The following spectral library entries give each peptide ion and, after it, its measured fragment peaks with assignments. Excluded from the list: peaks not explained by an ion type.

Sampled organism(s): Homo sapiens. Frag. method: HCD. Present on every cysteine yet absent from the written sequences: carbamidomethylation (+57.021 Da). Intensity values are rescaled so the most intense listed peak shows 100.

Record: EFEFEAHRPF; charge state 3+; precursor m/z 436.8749
110.073 = 12 immonium H
120.082 = 92 immonium F
166.088 = 16 y1
249.126 = 37 a2
259.110 = 35 b2-H2O
263.141 = 20 y2
277.120 = 17 b2
278.655 = 12 y4++
314.174 = 27 y5++
369.691 = 21 y6-H2O++
378.696 = 29 y6++
388.154 = 16 b3-H2O
393.861 = 5 y9+++
419.244 = 17 y3
452.231 = 100 y7++
507.748 = 93 y8-H2O++
516.752 = 68 y8++
556.304 = 14 y4
590.292 = 5 y9++
627.339 = 22 y5
756.389 = 12 y6
Probability: 0.99

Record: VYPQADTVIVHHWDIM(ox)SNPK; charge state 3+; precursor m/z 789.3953
101.072 = 8 immonium Q
110.072 = 27 immonium H
129.103 = 15 y1-H2O
130.087 = 9 y1-NH3
136.076 = 76 immonium Y
147.114 = 15 y1
159.092 = 5 immonium W
173.129 = 4 int(TV-CO)
198.125 = 15 int(PQ-CO)
201.125 = 7 int(TV)
226.120 = 53 int(PQ)
226.156 = 6 y2-H2O
229.120 = 4 int(DI)
235.145 = 69 a2
244.167 = 28 y2
263.140 = 18 b2
297.157 = 14 int(PQA)
353.184 = 19 y6++
358.210 = 4 y3
387.190 = 4 int(ADTV)
412.185 = 15 int(PQAD)
445.244 = 3 y4
495.222 = 3 y8-NH3++
513.233 = 3 int(PQADT)
540.268 = 4 y9-CH4SO++
572.270 = 17 y9++
592.279 = 3 y5
612.303 = 7 int(PQADTV)
640.799 = 9 y10++
690.339 = 12 y11++
702.018 = 100 y18+++
705.365 = 11 y6
746.876 = 6 y12++
814.936 = 3 y14-CH4SO++
820.393 = 12 y7
846.935 = 10 y14++
872.449 = 4 y15-CH4SO++
904.451 = 16 y15++
907.968 = 19 y16-CH4SO++
939.968 = 50 y16++
942.479 = 11 y8-CH4SO
971.999 = 6 y17-CH4SO++
995.486 = 12 y17-NH3++
1003.999 = 17 y17++
1006.474 = 19 y8
1020.526 = 19 y18-CH4SO++
1043.513 = 4 y18-H2O++
1052.524 = 41 y18++
1079.532 = 6 y9-CH4SO
1143.532 = 13 y9
1216.588 = 6 y10-CH4SO
1280.592 = 11 y10
1379.661 = 5 y11
Probability: 0.99